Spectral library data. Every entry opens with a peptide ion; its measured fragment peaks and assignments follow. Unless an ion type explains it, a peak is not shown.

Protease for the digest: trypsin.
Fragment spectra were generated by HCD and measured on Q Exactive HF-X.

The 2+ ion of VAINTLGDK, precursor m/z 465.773
129.104 27 y1-H2O
130.088 7 y1-NH3
143.120 84 a2
147.115 15 y1
157.136 14 internal AI-CO
171.115 71 b2
185.131 6 internal AI
187.146 12 internal TL-CO
215.141 5 internal TL
216.101 5 internal NT
228.137 11 internal IN
262.144 7 y2
284.200 4 b3
311.175 7 internal INT-H2O
319.165 29 y3
329.187 10 internal INT
371.713 5 y7-H2O++
380.719 6 y7++
400.224 5 internal AINT
432.251 19 y4
515.289 4 y5-H2O
533.300 35 y5
629.332 7 y6-H2O
630.317 14 y6-NH3
647.344 85 y6
742.415 5 y7-H2O
743.408 5 y7-NH3
760.429 100 y7
814.440 4 y8-NH3
831.466 79 y8
Conf.: 0.99

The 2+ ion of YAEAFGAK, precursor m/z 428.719
120.082 9 imm(F)
129.104 34 y1-H2O
130.088 7 y1-NH3
136.077 100 imm(Y)
147.115 11 y1
207.115 35 a2
218.152 5 y2
235.111 12 b2
257.164 12 y3-H2O
275.174 12 y3
404.233 4 y4-H2O
422.244 10 y4
493.283 11 y5
604.318 7 y6-H2O
622.327 27 y6
693.365 28 y7
Conf.: 0.99

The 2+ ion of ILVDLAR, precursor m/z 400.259
157.136 99 internal LA-CO
158.095 3 y1-NH3
175.121 27 y1
185.131 34 internal LA
185.167 9 internal LV-CO
199.183 63 a2
213.163 4 internal LV
215.105 2 internal VD
227.178 28 b2
229.132 3 y2-NH3
246.159 4 y2
328.189 3 internal LVD
342.217 3 y3-NH3
359.245 32 y3
457.246 2 y4-NH3
474.273 30 y4
556.316 1 y5-NH3
573.343 100 y5
686.429 34 y6
Conf.: 0.99

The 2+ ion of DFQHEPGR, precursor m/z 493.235
101.073 25 imm(Q)
110.073 35 imm(H)
112.089 7 imm(R-NH3)
120.083 12 imm(F)
158.095 12 y1-NH3
175.121 75 y1
235.111 69 a2
263.106 17 b2
298.155 39 y5++
329.197 100 y3
353.180 24 y6-H2O++
353.672 32 y6-NH3++
435.720 13 y7++
440.230 12 y4-H2O
458.241 45 y4
500.231 10 a4
528.225 9 b4
595.303 82 y5
706.337 12 y6-NH3
723.364 24 y6
Conf.: 0.99